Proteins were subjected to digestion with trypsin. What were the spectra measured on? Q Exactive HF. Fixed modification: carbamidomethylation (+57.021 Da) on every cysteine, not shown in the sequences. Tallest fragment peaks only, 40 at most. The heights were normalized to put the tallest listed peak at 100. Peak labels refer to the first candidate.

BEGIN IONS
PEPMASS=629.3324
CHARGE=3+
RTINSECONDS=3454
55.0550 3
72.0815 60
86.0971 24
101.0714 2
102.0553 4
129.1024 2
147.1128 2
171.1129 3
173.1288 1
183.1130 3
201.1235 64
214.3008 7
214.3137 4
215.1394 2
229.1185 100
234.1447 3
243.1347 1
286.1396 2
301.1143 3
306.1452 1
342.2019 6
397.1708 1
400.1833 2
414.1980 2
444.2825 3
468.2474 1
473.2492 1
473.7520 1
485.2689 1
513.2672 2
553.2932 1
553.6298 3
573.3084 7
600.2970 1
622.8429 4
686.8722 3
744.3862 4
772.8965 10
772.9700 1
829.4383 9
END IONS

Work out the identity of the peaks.
y1 = 147.11, y2 = 234.14, y4 = 444.28, y8^2 = 473.25, y10^2 = 573.31, y11^2 = 622.84, y12^2 = 686.87, y13^2 = 744.39, y14^2 = 772.90, y15^2 = 829.44, y15^3 = 553.29, b2 = 229.12, b3 = 342.20, y1-18 = 129.10, a2 = 201.12, int(IG) = 171.11, int(EI-28) = 215.14, int(EI) = 243.13, int(IGD) = 286.14, int(GDQ) = 301.11, int(GDQV) = 400.18, int(IGDQ) = 414.20, imm. V = 72.08, imm. L/I = 86.10, imm. Q = 101.07, imm. E = 102.06

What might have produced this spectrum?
{"VEIGDQVTVGQCRPLSK": "secure"}